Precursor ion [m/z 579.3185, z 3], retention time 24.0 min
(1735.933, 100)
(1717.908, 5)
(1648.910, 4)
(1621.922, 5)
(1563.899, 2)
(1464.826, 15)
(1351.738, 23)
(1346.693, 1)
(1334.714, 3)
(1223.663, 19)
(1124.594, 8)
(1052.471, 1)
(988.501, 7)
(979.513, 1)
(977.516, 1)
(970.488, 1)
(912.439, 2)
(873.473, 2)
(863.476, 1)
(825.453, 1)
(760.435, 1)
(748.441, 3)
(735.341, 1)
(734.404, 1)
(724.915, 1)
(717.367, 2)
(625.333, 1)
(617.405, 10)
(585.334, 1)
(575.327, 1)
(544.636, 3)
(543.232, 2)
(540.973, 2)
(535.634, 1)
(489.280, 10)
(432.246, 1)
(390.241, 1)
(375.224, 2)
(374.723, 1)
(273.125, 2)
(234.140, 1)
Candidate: DGVIKVFNDMKVRKS 99%
Formula: C76H130N22O22S; Calculated mass: 1734.9451 Da; Bond coverage: 12 of 14; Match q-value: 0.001; Organism: Homo sapiens; Neutral mass: 1734.934 Da
Peak assignments:
y2 234.140
y6 2+ 374.723
y3 390.241
y7 2+ 432.246
int KVFN 489.280
y14 3+ 540.973
y5 617.405
y6 748.441
y7 863.476
b8 873.473
b9-H2O 970.488
y8 977.516
b9 988.501
y9 1124.594
y10 1223.663
y11-NH3 1334.714
b12 1346.693
y11 1351.738
y12 1464.826
y13 1563.899
precursor 1735.933

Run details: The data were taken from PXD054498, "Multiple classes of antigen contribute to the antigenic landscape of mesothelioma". Species sampled: Homo sapiens. Experimental condition: material: pleural effusion cells; clinical group: epithelioid malignant pleural mesothelioma; extract: HLA class I peptides (W6/32 immunoprecipitation). The peptides were not produced by a protease digestion step. MS instrument: Bruker Daltonics timsTOF series.